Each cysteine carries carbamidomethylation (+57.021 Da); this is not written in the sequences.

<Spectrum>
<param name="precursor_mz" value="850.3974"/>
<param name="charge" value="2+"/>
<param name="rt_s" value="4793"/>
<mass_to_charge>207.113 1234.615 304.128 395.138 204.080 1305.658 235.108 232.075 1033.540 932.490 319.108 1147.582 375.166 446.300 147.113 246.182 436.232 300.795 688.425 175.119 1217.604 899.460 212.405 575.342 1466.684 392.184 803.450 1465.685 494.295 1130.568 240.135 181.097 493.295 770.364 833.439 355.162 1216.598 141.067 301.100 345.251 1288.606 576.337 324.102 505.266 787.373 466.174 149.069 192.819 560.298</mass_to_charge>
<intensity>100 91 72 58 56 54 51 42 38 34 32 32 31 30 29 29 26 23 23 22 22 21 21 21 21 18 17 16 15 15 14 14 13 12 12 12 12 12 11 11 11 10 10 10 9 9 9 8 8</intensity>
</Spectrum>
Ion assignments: 147.113: y1, 204.080: int. CA-CO, 207.113: a2, 232.075: int. CA, 235.108: b2, 246.182: y2, 319.108: int. CAS, 324.102: int. YC, 345.251: y3, 395.138: b3, 446.300: y4, 466.174: b4, 575.342: y5, 688.425: y6, 803.450: y7, 932.490: y8, 1033.540: y9, 1130.568: y10-NH3, 1147.582: y10, 1216.598: y11-H2O, 1217.604: y11-NH3, 1234.615: y11, 1305.658: y12, 1465.685: y13, 1466.684: y13 13C
Match: AYCASNTEDLETVVK
Chance of being right: 0.99
Formula: C71H114N18O28S
Theoretical neutral mass: 1698.7771 Da
Precursor error: +1.9 ppm
Bond coverage: 13 of 14
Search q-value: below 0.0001
Taxon: Rattus norvegicus
Precursor neutral mass: 1698.780 Da
Order taken from the database: A1-Y2

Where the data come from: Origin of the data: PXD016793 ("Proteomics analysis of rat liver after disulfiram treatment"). The sample was prepared from Rattus norvegicus. Digestion was done with trypsin. Run on Q Exactive, fragmented with HCD.